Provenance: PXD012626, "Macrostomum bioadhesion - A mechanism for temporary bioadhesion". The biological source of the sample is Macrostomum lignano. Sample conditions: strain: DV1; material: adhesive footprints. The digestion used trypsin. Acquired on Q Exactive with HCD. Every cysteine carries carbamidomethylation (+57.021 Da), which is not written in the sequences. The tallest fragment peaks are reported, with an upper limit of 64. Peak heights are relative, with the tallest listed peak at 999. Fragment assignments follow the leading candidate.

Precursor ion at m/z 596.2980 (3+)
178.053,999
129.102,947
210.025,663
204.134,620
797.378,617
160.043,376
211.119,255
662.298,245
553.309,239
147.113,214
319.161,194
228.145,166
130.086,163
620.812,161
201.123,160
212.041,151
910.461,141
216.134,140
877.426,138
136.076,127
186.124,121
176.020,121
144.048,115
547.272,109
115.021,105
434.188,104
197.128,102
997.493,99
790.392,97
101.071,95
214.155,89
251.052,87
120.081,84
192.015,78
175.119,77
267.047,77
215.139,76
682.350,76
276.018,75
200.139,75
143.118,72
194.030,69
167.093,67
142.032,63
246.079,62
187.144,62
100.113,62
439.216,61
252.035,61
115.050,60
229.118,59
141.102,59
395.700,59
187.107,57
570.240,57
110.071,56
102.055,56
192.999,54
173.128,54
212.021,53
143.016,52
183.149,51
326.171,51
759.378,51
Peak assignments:
102.055 → immonium E
129.102 → y1-H2O+
130.086 → y1-NH3+
147.113 → y1+
186.124 → y2-H2O+
187.107 → y2-NH3+
204.134 → y2+
211.119 → b2-NH3+
228.145 → b2+
319.161 → y3+
326.171 → internal-PLD
395.700 → y7++
434.188 → y4+
439.216 → y8++
547.272 → y5+
553.309 → b5+
570.240 → internal-PLDED
620.812 → b11++
662.298 → y6+
682.350 → b6+
790.392 → y7+
797.378 → b7+
877.426 → y8+
910.461 → b8+
997.493 → b9+
Proposed peptides:
#1 ARPLDEDLSKDIDDGK (confident, 99%)
Mods: none
Calculated monoisotopic mass: 1785.8745 Da
Precursor error: -1.3 ppm
Share of listed intensity explained: 51%
Bonds covered: 12 of 15